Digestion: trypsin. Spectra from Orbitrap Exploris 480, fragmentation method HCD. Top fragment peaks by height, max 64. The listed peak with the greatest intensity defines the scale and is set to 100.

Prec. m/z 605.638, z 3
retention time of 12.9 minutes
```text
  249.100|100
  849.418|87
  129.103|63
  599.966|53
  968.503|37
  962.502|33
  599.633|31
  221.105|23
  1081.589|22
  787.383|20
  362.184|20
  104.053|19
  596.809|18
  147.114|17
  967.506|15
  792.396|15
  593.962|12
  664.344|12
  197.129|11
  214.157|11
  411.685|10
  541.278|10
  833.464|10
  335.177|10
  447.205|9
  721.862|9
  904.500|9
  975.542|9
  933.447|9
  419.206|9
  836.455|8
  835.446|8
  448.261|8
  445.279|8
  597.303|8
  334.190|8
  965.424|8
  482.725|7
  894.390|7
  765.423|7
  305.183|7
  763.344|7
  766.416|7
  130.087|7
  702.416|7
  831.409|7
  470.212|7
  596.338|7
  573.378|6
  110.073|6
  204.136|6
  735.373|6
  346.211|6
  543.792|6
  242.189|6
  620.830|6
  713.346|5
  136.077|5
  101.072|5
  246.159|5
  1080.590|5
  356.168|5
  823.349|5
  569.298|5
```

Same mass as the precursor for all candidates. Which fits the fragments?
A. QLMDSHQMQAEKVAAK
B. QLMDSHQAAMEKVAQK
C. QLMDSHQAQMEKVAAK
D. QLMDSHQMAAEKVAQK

It is B, QLMDSHQAAMEKVAQK.

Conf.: 99%
Identified fragments:
101.07 a_1
104.05 immonium M
110.07 immonium H
129.10 y_1-18
130.09 y_1-17
147.11 y_1
214.16 a_2
346.21 y_3
356.17 b_3-17
411.69 b_7-18(2+)
445.28 y_4
447.21 b_8-18(2+)
470.21 b_4-18
482.73 b_9-18(2+)
543.79 y_10-17(2+)
573.38 y_5
599.63 p-18(3+)
599.97 p-17(3+)
620.83 y_11(2+)
664.34 y_12(2+)
702.42 y_6
713.35 y_13-17(2+)
721.86 y_13(2+)
787.38 y_14(2+)
823.35 b_7-17
833.46 y_7
894.39 b_8-17
904.50 y_8
965.42 b_9-17
975.54 y_9